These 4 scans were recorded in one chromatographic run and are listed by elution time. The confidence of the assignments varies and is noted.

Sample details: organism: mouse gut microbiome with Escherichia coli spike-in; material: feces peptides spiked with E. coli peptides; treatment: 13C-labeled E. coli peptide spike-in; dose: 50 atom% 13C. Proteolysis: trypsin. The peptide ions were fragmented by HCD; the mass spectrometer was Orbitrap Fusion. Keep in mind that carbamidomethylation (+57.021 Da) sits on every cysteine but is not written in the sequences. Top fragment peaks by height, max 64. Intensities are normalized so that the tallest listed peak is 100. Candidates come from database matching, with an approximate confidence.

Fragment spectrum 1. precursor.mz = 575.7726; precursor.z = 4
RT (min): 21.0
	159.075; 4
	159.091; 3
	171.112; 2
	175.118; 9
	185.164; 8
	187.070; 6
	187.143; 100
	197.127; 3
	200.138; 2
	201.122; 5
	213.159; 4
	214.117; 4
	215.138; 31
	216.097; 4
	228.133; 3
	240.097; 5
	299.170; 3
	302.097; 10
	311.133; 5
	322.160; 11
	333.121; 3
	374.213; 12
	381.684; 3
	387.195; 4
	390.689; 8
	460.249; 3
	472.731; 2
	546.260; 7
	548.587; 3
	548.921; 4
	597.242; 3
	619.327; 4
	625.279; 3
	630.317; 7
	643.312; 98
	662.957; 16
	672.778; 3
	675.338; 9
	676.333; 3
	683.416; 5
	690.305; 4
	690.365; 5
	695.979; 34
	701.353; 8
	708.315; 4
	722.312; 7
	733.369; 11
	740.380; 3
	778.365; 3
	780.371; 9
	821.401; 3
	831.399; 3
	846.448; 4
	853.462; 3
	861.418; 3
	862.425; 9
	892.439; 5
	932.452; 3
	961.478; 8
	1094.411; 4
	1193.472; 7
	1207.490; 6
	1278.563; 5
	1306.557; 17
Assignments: 175.118 (y1 +R) | 374.213 (y3 +AQ) | 546.260 (y5 +GD) | 643.312 (y6 +P) | 322.160 (y6++) | 780.371 (y7 +H) | 390.689 (y7++) | 548.587 (y14+++) | 662.957 (y17+++ +NND) | 695.979 (y18+++ +V) | 215.138 (b2 +TL) | 381.684 (y7-H2O++) | 197.127 (b2-H2O) | 187.143 (a2) | 159.075 (internal DA-CO) | 185.164 (internal LV-CO) | 187.070 (internal DA) | 200.138 (internal NL-CO) | 213.159 (internal LV) | 214.117 (internal VN) | 228.133 (internal NL) | 548.921 (y14+++ 13C)
Assignment: TLVNNDDRDSYNLHPGDAQR
ID confidence: 90%
Cleavages seen: 8 of 19

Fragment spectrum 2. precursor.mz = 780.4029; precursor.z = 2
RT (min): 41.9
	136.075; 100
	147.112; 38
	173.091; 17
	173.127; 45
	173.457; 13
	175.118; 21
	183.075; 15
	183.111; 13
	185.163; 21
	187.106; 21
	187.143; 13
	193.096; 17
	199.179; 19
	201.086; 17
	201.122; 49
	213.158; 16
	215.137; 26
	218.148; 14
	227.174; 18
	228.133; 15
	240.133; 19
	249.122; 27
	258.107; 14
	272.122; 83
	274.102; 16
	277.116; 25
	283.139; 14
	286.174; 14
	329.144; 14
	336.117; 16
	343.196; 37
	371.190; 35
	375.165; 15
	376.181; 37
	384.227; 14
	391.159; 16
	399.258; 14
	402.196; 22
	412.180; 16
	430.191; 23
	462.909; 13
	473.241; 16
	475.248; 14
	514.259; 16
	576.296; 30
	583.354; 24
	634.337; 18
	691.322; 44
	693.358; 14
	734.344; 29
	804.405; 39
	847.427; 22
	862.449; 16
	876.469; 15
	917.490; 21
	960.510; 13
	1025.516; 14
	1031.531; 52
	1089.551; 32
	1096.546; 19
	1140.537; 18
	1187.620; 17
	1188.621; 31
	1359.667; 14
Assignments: 147.112 (y1 +K) | 514.259 (y4 +HET) | 734.344 (y6 +GY) | 847.427 (y7 +I) | 960.510 (y8 +I) | 1089.551 (y9 +E) | 1188.621 (y10 +V) | 272.122 (b3 +VGD) | 371.190 (b4 +V) | 343.196 (a4) | 136.075 (immonium Y)
Assignment: VGDVVEIIGYHETK selected as M+1
ID confidence: 90%
Cleavages seen: 8 of 13

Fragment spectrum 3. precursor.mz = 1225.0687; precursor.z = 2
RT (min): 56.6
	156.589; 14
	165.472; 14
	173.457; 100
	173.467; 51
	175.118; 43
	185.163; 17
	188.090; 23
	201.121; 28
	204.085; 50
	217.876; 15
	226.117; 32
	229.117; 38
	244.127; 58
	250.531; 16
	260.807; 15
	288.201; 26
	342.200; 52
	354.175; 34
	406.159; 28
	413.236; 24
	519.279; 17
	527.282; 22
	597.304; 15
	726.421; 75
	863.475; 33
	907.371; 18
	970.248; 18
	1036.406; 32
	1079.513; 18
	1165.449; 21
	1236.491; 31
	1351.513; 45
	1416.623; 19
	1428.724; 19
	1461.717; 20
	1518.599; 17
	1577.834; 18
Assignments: 175.118 (y1 +R) | 288.201 (y2 +L) | 726.421 (y6) | 863.475 (y7 +H) | 229.117 (b2 +DL) | 342.200 (b3 +I) | 413.236 (b4 +A) | 201.121 (a2)
Assignment: DLIACYDGN(deam)GSNFGTHPQNVLR
ID confidence: 65%
Alternatives: DLIACYDGNGSN(deam)FGTHPQNVLR [15%]; DLIACYDGNGSNFGTHPQNVLR selected as M+1 [10%]
The 1 Da shift has two readings: isotope or deamidation.

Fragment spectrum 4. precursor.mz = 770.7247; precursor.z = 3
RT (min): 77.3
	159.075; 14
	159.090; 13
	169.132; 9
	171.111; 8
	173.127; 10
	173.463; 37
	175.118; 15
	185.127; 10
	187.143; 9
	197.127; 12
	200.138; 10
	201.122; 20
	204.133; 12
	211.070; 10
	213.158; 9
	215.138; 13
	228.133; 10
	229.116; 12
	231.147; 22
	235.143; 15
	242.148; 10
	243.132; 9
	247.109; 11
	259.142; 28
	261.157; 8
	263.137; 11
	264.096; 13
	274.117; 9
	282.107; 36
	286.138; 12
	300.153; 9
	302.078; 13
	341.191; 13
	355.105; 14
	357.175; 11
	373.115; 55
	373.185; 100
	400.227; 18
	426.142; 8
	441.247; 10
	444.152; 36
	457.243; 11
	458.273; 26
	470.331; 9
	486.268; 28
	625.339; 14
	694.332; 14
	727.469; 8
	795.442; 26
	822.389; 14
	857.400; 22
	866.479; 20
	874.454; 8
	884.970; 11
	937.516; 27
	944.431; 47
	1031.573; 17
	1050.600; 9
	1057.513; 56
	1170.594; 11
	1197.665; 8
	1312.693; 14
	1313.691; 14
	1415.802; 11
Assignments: 175.118 (y1 +R) | 400.227 (y3 +PQ) | 694.332 (y5 +YM) | 822.389 (y6 +Q)
Assignment: LPDDVLQAAVDYSVQYMPQR selected as M+2
ID confidence: 35%
Alternatives: something unlisted [65%]